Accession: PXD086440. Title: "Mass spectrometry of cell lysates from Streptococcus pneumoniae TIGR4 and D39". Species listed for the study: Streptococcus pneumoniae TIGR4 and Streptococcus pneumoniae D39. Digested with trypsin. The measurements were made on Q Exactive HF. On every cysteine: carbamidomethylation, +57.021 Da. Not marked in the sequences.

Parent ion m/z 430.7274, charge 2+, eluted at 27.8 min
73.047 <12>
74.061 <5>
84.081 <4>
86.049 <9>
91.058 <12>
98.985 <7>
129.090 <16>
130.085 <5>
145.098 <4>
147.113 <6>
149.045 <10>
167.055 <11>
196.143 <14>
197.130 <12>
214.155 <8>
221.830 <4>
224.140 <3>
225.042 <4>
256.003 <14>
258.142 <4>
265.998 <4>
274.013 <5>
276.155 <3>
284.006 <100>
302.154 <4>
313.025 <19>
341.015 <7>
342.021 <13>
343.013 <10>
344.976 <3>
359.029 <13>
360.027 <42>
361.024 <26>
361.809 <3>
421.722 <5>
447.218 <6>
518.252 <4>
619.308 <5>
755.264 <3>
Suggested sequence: QITAGNEK, probability 90%
PTMs: none | Molecular formula: C35H61N11O14 | Monoisotopic mass: 859.4399 Da | Error: +0.3 ppm | Share of listed intensity explained: 13% | Bonds covered: 5 of 7 | Source protein: Phenylalanine--tRNA ligase alpha subunit (pheS, Q04LU1) | Species: Streptococcus pneumoniae | Neutral mass: 859.440 Da | Residues the ladder does not order: Q1-I2, G5-N6
Peak annotations: 74.061: immonium T | 84.081: immonium K-NH3 | 130.085: y_1-NH3 | 147.113: y_1 | 214.155: a_2 | 224.140: b_2-H2O | 258.142: y_2-H2O | 276.155: y_2 | 421.722: p-H2O 2+ | 447.218: y_4 | 518.252: y_5 | 619.308: y_6